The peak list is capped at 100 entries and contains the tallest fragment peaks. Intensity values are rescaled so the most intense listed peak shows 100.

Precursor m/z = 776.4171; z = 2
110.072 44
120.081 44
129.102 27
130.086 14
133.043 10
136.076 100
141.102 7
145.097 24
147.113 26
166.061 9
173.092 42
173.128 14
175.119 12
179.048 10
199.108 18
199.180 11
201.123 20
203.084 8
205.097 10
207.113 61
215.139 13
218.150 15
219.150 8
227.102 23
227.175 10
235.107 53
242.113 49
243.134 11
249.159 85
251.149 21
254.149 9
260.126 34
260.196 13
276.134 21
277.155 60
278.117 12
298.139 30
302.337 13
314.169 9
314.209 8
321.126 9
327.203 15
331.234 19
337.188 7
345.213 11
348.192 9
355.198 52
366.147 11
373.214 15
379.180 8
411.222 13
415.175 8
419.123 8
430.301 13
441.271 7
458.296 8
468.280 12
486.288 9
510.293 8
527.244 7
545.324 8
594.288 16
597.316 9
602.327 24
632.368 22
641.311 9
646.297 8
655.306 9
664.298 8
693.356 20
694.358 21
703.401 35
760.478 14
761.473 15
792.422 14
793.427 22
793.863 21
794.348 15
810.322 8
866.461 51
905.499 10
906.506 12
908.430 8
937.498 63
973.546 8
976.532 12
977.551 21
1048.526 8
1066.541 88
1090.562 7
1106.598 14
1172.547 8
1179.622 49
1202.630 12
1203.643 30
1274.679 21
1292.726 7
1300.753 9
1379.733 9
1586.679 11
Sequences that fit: {"TASLLEAYASDVALK": 0.99}
Matched intensity: 42% | Backbone bonds with an ion: 13 of 14 | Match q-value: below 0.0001 | Measured neutral mass: 1550.820 Da
Peak annotations: 147.113 y1 | 260.196 y2 | 331.234 y3 | 430.301 y4 | 545.324 y5 | 632.368 y6 | 703.401 y7 | 866.461 y8 | 937.498 y9 | 1066.541 y10 | 1179.622 y11 | 1292.726 y12 | 1379.733 y13 | 173.092 b2 | 260.126 b3 | 373.214 b4 | 486.288 b5 | 129.102 y1-H2O | 130.086 y1-NH3 | 314.209 y3-NH3 | 1048.526 y10-H2O | 1274.679 y12-H2O | 242.113 b3-H2O | 355.198 b4-H2O | 468.280 b5-H2O | 597.316 b6-H2O | 145.097 a2 | 345.213 a4 | 458.296 a5 | 314.169 int. LEA | 136.076 imm. Y

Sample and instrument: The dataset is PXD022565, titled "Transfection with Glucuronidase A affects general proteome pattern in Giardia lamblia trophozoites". Sample from Giardia duodenalis assemblage B. Proteins were proteolysed with trypsin. Instrument: Q Exactive HF; fragmentation: HCD.